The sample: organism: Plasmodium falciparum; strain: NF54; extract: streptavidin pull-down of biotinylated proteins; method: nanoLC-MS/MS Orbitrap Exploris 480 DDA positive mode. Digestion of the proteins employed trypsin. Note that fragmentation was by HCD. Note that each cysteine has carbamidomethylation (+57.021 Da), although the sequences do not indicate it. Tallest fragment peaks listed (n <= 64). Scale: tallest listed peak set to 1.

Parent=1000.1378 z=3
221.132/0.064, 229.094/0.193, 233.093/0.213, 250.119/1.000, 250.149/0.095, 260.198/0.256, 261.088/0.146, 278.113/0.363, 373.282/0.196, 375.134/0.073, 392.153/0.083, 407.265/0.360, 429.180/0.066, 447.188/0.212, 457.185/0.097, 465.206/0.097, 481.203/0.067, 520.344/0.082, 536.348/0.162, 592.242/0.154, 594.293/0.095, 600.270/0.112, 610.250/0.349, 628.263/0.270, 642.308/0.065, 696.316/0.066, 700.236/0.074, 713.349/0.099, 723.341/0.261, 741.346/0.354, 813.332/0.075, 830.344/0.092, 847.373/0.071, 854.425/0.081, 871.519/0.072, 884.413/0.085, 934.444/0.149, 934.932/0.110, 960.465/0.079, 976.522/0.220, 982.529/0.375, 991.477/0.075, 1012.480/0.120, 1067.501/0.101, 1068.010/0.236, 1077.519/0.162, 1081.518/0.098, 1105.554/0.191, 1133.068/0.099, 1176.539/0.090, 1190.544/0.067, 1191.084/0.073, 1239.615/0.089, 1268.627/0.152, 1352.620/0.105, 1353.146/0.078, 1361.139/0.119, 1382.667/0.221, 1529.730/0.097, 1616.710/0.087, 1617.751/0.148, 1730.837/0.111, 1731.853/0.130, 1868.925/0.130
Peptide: NYNNNNIQGVHNSFNYENNNNIFIK
Match confidence: firm
Formula: C130H188N40O43
Precursor error: +5.4 ppm
Cleavages seen: 15 of 24
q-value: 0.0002
Observed mass: 2997.392 Da
Stretches of unproven order: N1-Y2, G9-V10, N12-S13, I24-K25
Peaks accounted for:
* 229.094 = internal NN
* 250.119 = a2
* 260.198 = y2
* 261.088 = b2-17
* 278.113 = b2
* 375.134 = b3-17
* 392.153 = b3
* 407.265 = y3
* 520.344 = y4
* 830.344 = b7-17
* 847.373 = b7
* 934.444 = y15(2+)
* 976.522 = y8
* 1012.480 = y17(2+)
* 1067.501 = y18-18(2+)
* 1068.010 = y18-17(2+)
* 1105.554 = y9
* 1133.068 = y19(2+)
* 1268.627 = y10
* 1352.620 = y23-17(2+)
* 1361.139 = y23(2+)
* 1382.667 = y11
* 1529.730 = y12
* 1616.710 = b14
* 1730.837 = y14
* 1731.853 = y14 iso1